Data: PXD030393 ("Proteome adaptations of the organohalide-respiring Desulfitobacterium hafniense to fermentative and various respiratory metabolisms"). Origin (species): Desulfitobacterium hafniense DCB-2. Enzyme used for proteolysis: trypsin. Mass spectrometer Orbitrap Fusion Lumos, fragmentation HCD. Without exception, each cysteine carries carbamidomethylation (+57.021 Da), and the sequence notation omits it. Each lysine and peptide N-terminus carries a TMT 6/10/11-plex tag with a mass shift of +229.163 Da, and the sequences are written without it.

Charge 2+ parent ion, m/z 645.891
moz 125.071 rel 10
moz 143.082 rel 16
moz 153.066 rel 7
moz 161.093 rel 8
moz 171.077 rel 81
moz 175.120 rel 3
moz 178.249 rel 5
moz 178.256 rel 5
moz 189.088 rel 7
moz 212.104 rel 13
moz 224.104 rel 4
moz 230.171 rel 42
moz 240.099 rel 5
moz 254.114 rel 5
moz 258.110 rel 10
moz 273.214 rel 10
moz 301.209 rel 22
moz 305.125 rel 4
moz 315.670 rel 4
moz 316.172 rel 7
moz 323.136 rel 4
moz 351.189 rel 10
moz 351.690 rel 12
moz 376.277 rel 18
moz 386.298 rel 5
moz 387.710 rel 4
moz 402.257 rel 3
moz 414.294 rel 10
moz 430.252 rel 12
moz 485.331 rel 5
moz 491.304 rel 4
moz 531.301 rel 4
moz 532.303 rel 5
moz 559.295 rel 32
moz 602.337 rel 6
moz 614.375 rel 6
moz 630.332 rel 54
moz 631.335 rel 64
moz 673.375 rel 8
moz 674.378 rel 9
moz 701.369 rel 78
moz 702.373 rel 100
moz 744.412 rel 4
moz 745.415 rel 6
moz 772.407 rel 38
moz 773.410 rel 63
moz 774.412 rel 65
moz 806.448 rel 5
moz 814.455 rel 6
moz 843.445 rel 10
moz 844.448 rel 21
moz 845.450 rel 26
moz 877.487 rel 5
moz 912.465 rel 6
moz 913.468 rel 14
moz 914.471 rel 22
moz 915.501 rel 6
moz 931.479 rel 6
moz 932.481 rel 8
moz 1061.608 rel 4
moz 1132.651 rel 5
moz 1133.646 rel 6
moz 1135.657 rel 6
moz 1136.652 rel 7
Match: AIASEVDK (prob. 0.90)
Modifications: only the fixed ones; Molecular formula: C51[13C]8H101N11[15N]2O18; Source protein: CRISPR-associated HD domain protein (Dhaf_2186, B8FSK9); Residues: 130-137; Observed mass: 1289.767 Da
What each peak is:
moz 125.071 rel 10 annotation ?
moz 143.082 rel 16 annotation ?
moz 153.066 rel 7 annotation ?
moz 161.093 rel 8 annotation ?
moz 171.077 rel 81 annotation ?
moz 175.120 rel 3 annotation ?
moz 178.249 rel 5 annotation ?
moz 178.256 rel 5 annotation ?
moz 189.088 rel 7 annotation ?
moz 212.104 rel 13 annotation ?
moz 224.104 rel 4 annotation ?
moz 230.171 rel 42 annotation whole tag
moz 240.099 rel 5 annotation ?
moz 254.114 rel 5 annotation ?
moz 258.110 rel 10 annotation ?
moz 273.214 rel 10 annotation a1
moz 301.209 rel 22 annotation b1
moz 305.125 rel 4 annotation ?
moz 315.670 rel 4 annotation ?
moz 316.172 rel 7 annotation ?
moz 323.136 rel 4 annotation ?
moz 351.189 rel 10 annotation ?
moz 351.690 rel 12 annotation ?
moz 376.277 rel 18 annotation y1
moz 386.298 rel 5 annotation a2
moz 387.710 rel 4 annotation ?
moz 402.257 rel 3 annotation ?
moz 414.294 rel 10 annotation b2
moz 430.252 rel 12 annotation ?
moz 485.331 rel 5 annotation b3
moz 491.304 rel 4 annotation y2
moz 531.301 rel 4 annotation ?
moz 532.303 rel 5 annotation ?
moz 559.295 rel 32 annotation ?
moz 602.337 rel 6 annotation ?
moz 614.375 rel 6 annotation ?
moz 630.332 rel 54 annotation ?
moz 631.335 rel 64 annotation ?
moz 673.375 rel 8 annotation ?
moz 674.378 rel 9 annotation ?
moz 701.369 rel 78 annotation ?
moz 702.373 rel 100 annotation ?
moz 744.412 rel 4 annotation ?
moz 745.415 rel 6 annotation ?
moz 772.407 rel 38 annotation ?
moz 773.410 rel 63 annotation ?
moz 774.412 rel 65 annotation ?
moz 806.448 rel 5 annotation y5
moz 814.455 rel 6 annotation ?
moz 843.445 rel 10 annotation ?
moz 844.448 rel 21 annotation ?
moz 845.450 rel 26 annotation ?
moz 877.487 rel 5 annotation y6
moz 912.465 rel 6 annotation ?
moz 913.468 rel 14 annotation ?
moz 914.471 rel 22 annotation ?
moz 915.501 rel 6 annotation b7
moz 931.479 rel 6 annotation ?
moz 932.481 rel 8 annotation ?
moz 1061.608 rel 4 annotation ?
moz 1132.651 rel 5 annotation ?
moz 1133.646 rel 6 annotation ?
moz 1135.657 rel 6 annotation ?
moz 1136.652 rel 7 annotation ?